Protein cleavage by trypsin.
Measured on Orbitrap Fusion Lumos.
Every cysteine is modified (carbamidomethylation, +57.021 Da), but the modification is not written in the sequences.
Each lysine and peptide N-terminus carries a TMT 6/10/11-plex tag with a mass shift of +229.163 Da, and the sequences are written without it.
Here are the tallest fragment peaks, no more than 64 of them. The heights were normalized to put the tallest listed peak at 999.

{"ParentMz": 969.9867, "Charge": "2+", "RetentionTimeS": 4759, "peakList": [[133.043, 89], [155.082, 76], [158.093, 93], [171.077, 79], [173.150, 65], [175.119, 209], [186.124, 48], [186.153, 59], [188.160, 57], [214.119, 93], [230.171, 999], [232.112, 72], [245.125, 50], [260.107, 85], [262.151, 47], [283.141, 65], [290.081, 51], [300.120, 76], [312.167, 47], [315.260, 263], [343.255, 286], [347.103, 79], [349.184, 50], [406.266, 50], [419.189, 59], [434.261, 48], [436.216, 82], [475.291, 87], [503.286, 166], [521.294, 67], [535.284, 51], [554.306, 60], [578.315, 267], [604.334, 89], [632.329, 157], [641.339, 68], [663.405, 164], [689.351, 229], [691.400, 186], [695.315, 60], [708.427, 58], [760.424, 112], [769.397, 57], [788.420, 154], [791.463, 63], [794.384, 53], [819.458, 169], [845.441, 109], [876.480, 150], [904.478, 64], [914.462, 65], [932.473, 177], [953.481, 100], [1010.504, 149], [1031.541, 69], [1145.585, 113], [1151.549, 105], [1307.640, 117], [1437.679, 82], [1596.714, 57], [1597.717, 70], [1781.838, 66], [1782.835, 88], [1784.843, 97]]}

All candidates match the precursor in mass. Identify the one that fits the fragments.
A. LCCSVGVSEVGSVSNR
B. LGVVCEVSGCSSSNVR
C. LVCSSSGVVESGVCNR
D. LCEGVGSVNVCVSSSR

LCEGVGSVNVCVSSSR (D). Matched b and y ions by option: 4 for A, 3 for B, 3 for C and 19 for D.

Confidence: 99%
Annotated peaks:
| m/z | ion |
|---|---|
| 133.043 | Imm-C(cam) |
| 158.093 | y1-17 |
| 175.119 | y1 |
| 186.124 | internal VN-28 |
| 214.119 | internal VN |
| 230.171 | cleaved tag |
| 232.112 | internal VC-28 |
| 245.125 | y2-17 |
| 260.107 | internal VC |
| 262.151 | y2 |
| 290.081 | internal CE |
| 315.260 | a1 |
| 343.255 | b1 |
| 347.103 | internal CEG |
| 349.184 | y3 |
| 419.189 | y4-17 |
| 436.216 | y4 |
| 475.291 | a2 |
| 503.286 | b2 |
| 535.284 | y5 |
| 604.334 | a3 |
| 632.329 | b3 |
| 689.351 | b4 |
| 695.315 | y6 |
| 760.424 | a5 |
| 788.420 | b5 |
| 794.384 | y7 |
| 845.441 | b6 |
| 904.478 | a7 |
| 914.462 | b7-18 |
| 932.473 | b7 |
| 1031.541 | b8 |
| 1145.585 | b9 |
| 1151.549 | y11 |
| 1307.640 | y13 |
| 1596.714 | y15 |
| 1597.717 | y15+i |